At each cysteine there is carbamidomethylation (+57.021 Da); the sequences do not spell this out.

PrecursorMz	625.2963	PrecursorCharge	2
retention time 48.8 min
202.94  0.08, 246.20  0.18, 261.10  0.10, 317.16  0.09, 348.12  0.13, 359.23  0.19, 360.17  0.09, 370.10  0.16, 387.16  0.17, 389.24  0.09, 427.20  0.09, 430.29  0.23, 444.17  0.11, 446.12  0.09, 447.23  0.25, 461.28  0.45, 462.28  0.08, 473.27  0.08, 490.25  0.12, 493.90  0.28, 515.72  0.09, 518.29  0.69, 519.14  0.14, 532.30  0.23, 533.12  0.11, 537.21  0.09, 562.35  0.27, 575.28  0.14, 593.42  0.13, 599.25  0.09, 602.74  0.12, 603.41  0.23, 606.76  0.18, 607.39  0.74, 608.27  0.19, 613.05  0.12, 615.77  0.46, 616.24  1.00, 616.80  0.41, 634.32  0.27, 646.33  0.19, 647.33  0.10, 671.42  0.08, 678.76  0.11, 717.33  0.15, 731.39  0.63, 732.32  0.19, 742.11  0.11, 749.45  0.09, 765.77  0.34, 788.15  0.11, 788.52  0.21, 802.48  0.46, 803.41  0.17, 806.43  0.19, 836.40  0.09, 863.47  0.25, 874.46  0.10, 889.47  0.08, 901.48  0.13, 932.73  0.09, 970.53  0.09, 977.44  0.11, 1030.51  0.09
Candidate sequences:
1. TGNNGGDGFALAR, 0.99
Modifications: none
Formula: C51H80N18O19
Calculated monoisotopic mass: 1248.5847 Da
Error: -5.3 ppm
Explained intensity: 17%
Cleavages seen: 8 of 12
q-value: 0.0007
Measured neutral mass: 1248.578 Da
Order not shown by the fragments: T1-N3, G8-F9, A12-R13
Labelled peaks:
mz,ion
634.32,y6
863.47,y9
430.29,y4
806.43,y8
359.23,y3
246.20,y2
387.16,b4
370.10,b4-NH3
977.44,y10
444.17,b5
427.20,b5-NH3
599.25,b7-NH3
749.45,y7

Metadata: The sample material stems from Prymnesium parvum. Sample conditions: strain: 12B1; material: lyophilized cell pellet; extract: tryptic peptides (urea/SDS lysate). Proteins were subjected to digestion with trypsin. MS instrument: Orbitrap Fusion | fragmentation: CID. Fragment tolerance: 0.5 m/z.